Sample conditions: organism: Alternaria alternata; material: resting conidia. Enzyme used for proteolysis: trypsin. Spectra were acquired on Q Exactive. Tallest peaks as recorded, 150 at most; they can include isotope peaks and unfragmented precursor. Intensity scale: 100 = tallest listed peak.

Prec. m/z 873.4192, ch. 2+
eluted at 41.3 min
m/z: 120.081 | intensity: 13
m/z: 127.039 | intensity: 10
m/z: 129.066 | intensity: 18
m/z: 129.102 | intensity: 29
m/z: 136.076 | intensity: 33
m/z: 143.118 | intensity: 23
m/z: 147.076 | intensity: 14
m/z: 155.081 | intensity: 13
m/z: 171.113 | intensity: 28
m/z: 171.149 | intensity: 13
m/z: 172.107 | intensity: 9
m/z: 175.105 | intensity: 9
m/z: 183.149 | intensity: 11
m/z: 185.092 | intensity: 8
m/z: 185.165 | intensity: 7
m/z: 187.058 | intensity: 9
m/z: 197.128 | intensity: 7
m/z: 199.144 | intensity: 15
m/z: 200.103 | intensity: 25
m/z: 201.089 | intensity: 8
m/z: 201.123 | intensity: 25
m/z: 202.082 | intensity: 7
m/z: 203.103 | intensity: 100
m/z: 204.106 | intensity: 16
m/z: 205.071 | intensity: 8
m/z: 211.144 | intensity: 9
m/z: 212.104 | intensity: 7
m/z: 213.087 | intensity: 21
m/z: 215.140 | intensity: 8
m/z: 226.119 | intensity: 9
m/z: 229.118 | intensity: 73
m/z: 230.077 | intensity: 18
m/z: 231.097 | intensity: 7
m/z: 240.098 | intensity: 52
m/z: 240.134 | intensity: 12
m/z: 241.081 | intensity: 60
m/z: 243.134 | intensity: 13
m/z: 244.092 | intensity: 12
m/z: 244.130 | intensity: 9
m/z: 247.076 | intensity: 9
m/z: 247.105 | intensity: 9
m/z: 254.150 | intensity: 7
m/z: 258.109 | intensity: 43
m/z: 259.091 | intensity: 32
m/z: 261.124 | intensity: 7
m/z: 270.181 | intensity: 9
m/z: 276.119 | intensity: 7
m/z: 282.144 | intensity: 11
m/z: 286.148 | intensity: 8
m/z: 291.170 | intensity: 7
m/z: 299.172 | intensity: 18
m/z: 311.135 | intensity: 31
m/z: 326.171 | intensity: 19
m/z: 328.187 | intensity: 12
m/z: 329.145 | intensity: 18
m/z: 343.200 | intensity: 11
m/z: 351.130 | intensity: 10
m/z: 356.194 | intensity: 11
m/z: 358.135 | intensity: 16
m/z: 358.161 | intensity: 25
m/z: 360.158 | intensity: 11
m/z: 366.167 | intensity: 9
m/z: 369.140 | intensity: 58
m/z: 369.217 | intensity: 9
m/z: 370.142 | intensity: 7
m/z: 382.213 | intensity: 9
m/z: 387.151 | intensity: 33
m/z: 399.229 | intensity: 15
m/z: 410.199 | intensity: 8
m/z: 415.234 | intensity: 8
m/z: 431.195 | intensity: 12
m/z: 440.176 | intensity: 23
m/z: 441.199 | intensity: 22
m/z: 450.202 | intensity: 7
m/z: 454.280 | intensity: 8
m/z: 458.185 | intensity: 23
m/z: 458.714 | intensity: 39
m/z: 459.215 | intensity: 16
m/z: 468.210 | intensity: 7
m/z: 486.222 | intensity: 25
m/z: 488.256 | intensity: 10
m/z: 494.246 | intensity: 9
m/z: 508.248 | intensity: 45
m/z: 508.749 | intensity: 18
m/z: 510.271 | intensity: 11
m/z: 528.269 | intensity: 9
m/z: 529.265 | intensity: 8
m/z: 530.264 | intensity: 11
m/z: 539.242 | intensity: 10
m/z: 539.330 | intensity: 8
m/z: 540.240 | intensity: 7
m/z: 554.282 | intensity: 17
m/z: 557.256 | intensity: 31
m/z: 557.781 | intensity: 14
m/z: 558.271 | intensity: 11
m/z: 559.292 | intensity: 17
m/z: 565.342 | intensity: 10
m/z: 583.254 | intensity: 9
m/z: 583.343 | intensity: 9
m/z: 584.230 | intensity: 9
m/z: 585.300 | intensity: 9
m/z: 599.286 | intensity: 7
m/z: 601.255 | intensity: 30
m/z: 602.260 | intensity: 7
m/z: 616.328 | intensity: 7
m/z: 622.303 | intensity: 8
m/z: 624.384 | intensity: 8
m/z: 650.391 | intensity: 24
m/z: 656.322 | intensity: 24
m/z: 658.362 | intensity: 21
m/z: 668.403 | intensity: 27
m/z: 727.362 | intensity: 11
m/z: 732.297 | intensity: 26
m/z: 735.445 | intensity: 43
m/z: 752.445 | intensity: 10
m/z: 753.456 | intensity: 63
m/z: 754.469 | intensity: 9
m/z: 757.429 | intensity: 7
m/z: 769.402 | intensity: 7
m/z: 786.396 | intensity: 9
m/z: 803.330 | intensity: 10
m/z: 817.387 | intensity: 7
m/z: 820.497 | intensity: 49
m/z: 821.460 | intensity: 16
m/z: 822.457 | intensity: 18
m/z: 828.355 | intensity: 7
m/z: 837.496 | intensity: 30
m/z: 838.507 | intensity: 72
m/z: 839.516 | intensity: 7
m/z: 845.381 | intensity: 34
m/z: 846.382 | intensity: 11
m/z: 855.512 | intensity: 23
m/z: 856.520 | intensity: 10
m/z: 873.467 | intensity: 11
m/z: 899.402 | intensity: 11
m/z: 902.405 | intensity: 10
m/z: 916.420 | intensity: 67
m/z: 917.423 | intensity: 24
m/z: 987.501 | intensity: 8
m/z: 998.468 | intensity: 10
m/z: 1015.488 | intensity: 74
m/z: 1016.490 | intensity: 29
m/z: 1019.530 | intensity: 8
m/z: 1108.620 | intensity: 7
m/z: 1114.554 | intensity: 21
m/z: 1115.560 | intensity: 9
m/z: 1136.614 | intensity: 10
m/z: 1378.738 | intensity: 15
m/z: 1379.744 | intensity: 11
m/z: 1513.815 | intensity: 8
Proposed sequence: NDQKDMIAVVEEQAVG (99%)
Mods: none; Theoretical neutral mass: 1744.8302 Da; Precursor error: -3.6 ppm; Bonds covered: 10 of 15; Neutral mass: 1744.824 Da; Cleavage: one end was not made by the enzyme
Fragment annotation: 1015.488 -> b9+, 916.420 -> b8+, 369.140 -> EEQ-H2O internal, 508.248 -> b9++, 458.714 -> b8++, 845.381 -> b7+, 387.151 -> EEQ internal, 311.135 -> EQA-H2O internal, 601.255 -> b5+, 1016.490 -> b9+ M+1, 732.297 -> b6+, 358.161 -> VEE internal, 486.222 -> VEEQ internal, 917.423 -> b8+ M+1, 458.185 -> EEQA internal, 1114.554 -> b10+, 299.172 -> QAV internal, 329.145 -> EQA internal, 508.749 -> b9++ M+1, 230.077 -> b2+, 459.215 -> b8++ M+1, 358.135 -> b3+, 557.781 -> b10++, 328.187 -> VVE internal, 431.195 -> DMIA internal, 846.382 -> b7+ M+1, 356.194 -> y4-H2O+, 360.158 -> DMI internal, 998.468 -> b9-NH3+, 488.256 -> KDMI internal, 584.230 -> b5-NH3+, 175.105 -> y2+, 270.181 -> AVV internal, 1115.560 -> b10+ M+1, 415.234 -> MIAV internal, 622.303 -> b11++, 828.355 -> b7-NH3+, 370.142 -> EEQ-H2O internal M+1, 202.082 -> a2+, 450.202 -> b8-NH3++, 817.387 -> a7+, 602.260 -> b5+ M+1